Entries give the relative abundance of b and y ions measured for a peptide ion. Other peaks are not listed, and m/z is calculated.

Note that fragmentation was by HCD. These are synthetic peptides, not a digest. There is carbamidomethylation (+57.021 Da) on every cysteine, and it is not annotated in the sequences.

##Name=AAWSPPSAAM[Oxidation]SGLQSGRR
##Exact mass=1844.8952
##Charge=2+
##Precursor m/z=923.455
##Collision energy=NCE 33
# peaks
143.08=20% (b2+)
175.12=100% (y1+)
329.16=80% (b3+)
388.24=13% (y3+)
416.19=53% (b4+)
475.27=7% (y4+)
513.25=7% (b5+)
610.30=7% (b6+)
667.34=7% (y13++)
697.33=7% (b7+)
715.86=93% (y14++)
759.38=20% (y15++)
768.37=13% (b8+)
773.44=20% (y7+)
852.42=13% (y16++)
860.47=20% (y8+)
1333.66=13% (y13+)
1430.72=13% (y14+)

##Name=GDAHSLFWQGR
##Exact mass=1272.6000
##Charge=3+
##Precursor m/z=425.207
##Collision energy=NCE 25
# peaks
173.06=3% (b2+)
175.12=6% (y1+)
180.60=3% (y3++)
232.14=44% (y2+)
273.64=13% (y4++)
347.18=5% (y5++)
360.20=100% (y3+)
364.67=2% (b7++)
381.15=5% (b4+)
457.71=6% (b8++)
468.18=6% (b5+)
515.76=2% (y8++)
546.28=72% (y4+)
551.28=4% (y9++)
581.27=24% (b6+)
693.35=7% (y5+)
728.34=31% (b7+)
893.46=2% (y7+)
914.42=3% (b8+)

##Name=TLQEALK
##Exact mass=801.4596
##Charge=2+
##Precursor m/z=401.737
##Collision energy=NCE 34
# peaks
147.11=96% (y1+)
215.14=38% (b2+)
260.20=54% (y2+)
331.23=66% (y3+)
343.20=2% (b3+)
351.21=2% (y6++)
460.28=46% (y4+)
588.34=100% (y5+)
701.42=34% (y6+)